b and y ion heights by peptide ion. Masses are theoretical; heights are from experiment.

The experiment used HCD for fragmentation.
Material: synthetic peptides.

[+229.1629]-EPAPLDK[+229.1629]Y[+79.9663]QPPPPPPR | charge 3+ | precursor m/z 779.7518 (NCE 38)
{"mz": 359.213, "i": 999} = b1
{"mz": 757.436, "i": 699} = y7
{"mz": 790.910, "i": 500} = b9 2+
{"mz": 563.330, "i": 420} = y5
{"mz": 743.394, "i": 390} = y10 2+
{"mz": 527.303, "i": 370} = b3
{"mz": 660.383, "i": 340} = y6
{"mz": 466.277, "i": 310} = y4
{"mz": 852.466, "i": 280} = b6
{"mz": 175.119, "i": 260} = y1
{"mz": 990.021, "i": 260} = y15 2+
{"mz": 369.224, "i": 200} = y3
{"mz": 605.366, "i": 150} = b7 2+
{"mz": 905.976, "i": 150} = y13 2+
{"mz": 726.881, "i": 140} = b8 2+
{"mz": 737.440, "i": 130} = b5
{"mz": 839.436, "i": 100} = b10 2+
{"mz": 272.172, "i": 90} = y2
{"mz": 885.494, "i": 90} = y8
{"mz": 456.266, "i": 80} = b2
{"mz": 379.221, "i": 60} = y7 2+
{"mz": 887.963, "i": 50} = b11 2+
{"mz": 330.695, "i": 40} = y6 2+
{"mz": 1128.524, "i": 40} = y9
{"mz": 282.169, "i": 30} = y5 2+

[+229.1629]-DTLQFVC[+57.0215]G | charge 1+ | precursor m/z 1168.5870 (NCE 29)
{"mz": 834.456, "i": 999} = b5
{"mz": 687.387, "i": 939} = b4
{"mz": 933.524, "i": 899} = b6
{"mz": 559.329, "i": 440} = b3
{"mz": 1093.555, "i": 240} = b7
{"mz": 446.245, "i": 230} = b2
{"mz": 345.197, "i": 170} = b1
{"mz": 236.070, "i": 40} = y2
{"mz": 610.265, "i": 20} = y5
{"mz": 335.138, "i": 10} = y3
{"mz": 482.207, "i": 10} = y4

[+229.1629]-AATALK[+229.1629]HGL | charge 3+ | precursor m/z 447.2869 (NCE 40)
{"mz": 507.839, "i": 999} = b6 2+
{"mz": 544.329, "i": 470} = b4
{"mz": 473.292, "i": 270} = b3
{"mz": 326.182, "i": 200} = y3
{"mz": 372.244, "i": 170} = b2
{"mz": 657.413, "i": 170} = b5
{"mz": 301.207, "i": 150} = b1
{"mz": 683.440, "i": 80} = y4
{"mz": 132.102, "i": 70} = y1
{"mz": 189.123, "i": 50} = y2
{"mz": 398.766, "i": 20} = y5 2+

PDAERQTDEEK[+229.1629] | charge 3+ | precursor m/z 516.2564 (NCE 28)
{"mz": 725.355, "i": 999} = y10 2+
{"mz": 667.841, "i": 736} = y9 2+
{"mz": 457.204, "i": 276} = b8 2+
{"mz": 213.087, "i": 197} = b2
{"mz": 376.276, "i": 197} = y1
{"mz": 505.318, "i": 197} = y2
{"mz": 634.361, "i": 171} = y3
{"mz": 521.725, "i": 158} = b9 2+
{"mz": 632.323, "i": 131} = y8 2+
{"mz": 567.801, "i": 92} = y7 2+
{"mz": 586.247, "i": 92} = b10 2+
{"mz": 399.691, "i": 79} = b7 2+
{"mz": 749.388, "i": 66} = y4
{"mz": 284.124, "i": 26} = b3
{"mz": 349.167, "i": 26} = b6 2+
{"mz": 913.401, "i": 26} = b8

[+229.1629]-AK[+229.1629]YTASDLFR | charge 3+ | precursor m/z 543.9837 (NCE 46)
{"mz": 175.119, "i": 999} = y1
{"mz": 435.271, "i": 849} = y3
{"mz": 598.340, "i": 819} = b7 2+
{"mz": 461.792, "i": 200} = b4 2+
{"mz": 301.207, "i": 180} = b1
{"mz": 497.310, "i": 140} = b5 2+
{"mz": 411.268, "i": 130} = b3 2+
{"mz": 322.187, "i": 120} = y2
{"mz": 329.736, "i": 120} = b2 2+
{"mz": 540.826, "i": 110} = b6 2+
{"mz": 708.367, "i": 110} = y6
{"mz": 809.415, "i": 100} = y7
{"mz": 972.479, "i": 100} = y8
{"mz": 550.298, "i": 50} = y4
{"mz": 1195.672, "i": 30} = b7
{"mz": 658.465, "i": 20} = b2
{"mz": 654.882, "i": 10} = b8 2+
{"mz": 821.529, "i": 10} = b3

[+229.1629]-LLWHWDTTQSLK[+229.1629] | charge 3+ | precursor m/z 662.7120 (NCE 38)
{"mz": 540.795, "i": 999} = b6 2+
{"mz": 576.392, "i": 899} = y3
{"mz": 642.418, "i": 769} = b3
{"mz": 779.477, "i": 649} = b4
{"mz": 456.338, "i": 569} = b2
{"mz": 390.242, "i": 539} = b4 2+
{"mz": 489.360, "i": 430} = y2
{"mz": 704.450, "i": 430} = y4
{"mz": 343.254, "i": 350} = b1
{"mz": 376.276, "i": 340} = y1
{"mz": 805.498, "i": 320} = y5
{"mz": 906.546, "i": 300} = y6
{"mz": 1021.573, "i": 280} = y7
{"mz": 483.282, "i": 220} = b5 2+
{"mz": 591.319, "i": 130} = b7 2+
{"mz": 1207.652, "i": 100} = y8
{"mz": 641.843, "i": 60} = b8 2+
{"mz": 1080.583, "i": 50} = b6
{"mz": 672.859, "i": 40} = y9 2+
{"mz": 705.872, "i": 40} = b9 2+

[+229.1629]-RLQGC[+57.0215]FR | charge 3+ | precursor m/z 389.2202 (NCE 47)
{"mz": 175.119, "i": 999} = y1
{"mz": 322.187, "i": 250} = y2
{"mz": 539.240, "i": 220} = y4
{"mz": 499.355, "i": 150} = b2
{"mz": 193.639, "i": 120} = b1 2+
{"mz": 780.382, "i": 90} = y6
{"mz": 482.218, "i": 70} = y3
{"mz": 314.211, "i": 60} = b3 2+
{"mz": 667.298, "i": 60} = y5
{"mz": 342.721, "i": 40} = b4 2+